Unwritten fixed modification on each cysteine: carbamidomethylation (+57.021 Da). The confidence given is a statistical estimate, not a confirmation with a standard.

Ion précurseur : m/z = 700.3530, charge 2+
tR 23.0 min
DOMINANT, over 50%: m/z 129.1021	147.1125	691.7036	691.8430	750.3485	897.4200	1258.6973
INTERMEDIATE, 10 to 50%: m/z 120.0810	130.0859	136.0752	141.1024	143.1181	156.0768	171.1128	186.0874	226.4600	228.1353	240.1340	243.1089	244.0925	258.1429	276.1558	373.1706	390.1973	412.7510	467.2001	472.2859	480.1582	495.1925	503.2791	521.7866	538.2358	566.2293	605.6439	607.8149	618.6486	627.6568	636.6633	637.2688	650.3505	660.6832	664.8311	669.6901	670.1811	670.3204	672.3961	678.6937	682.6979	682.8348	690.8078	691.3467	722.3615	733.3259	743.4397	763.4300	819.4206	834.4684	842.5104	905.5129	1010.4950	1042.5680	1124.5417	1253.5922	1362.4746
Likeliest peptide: ANGDHAAIFLNEK, probability 99%
Chemical formula: C61H94N18O20; Calculated mass: 1398.6892 Da; Precursor mass error: +1.6 ppm; Intensity explained: 61%; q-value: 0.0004
What each peak is: 897.4200: b9, 147.1125: y1, 750.3485: b8, 129.1021: y1-H2O, 691.8430: parent-NH3 2+, 905.5129: y8, 521.7866: y9 2+, 834.4684: y7, 637.2688: b7, 566.2293: b6, 390.1973: y3, 258.1429: y2-H2O, 650.3505: y5, 276.1558: y2, 691.3467: parent-H2O 2+, 1010.4950: b10, 495.1925: b5, 130.0859: y1-NH3, 607.8149: y11 2+, 503.2791: y4, 467.2001: a5, 373.1706: y3-NH3, 763.4300: y6, 1124.5417: b11, 120.0810: immonium F, 664.8311: y12 2+, 228.1353: LN internal, 243.1089: b3, 1042.5680: y9, 1253.5922: b12, 186.0874: b2, 538.2358: a6, 244.0925: NE internal, 722.3615: a8, 733.3259: b8-NH3

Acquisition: Sample conditions: organism: Mycobacterium smegmatis; material: cell lysate immunoprecipitate; treatment: anti-FLAG pull-down; time: 12 h growth. Digested with trypsin. Peptides were fragmented with HCD and the spectra were recorded on orbitrap.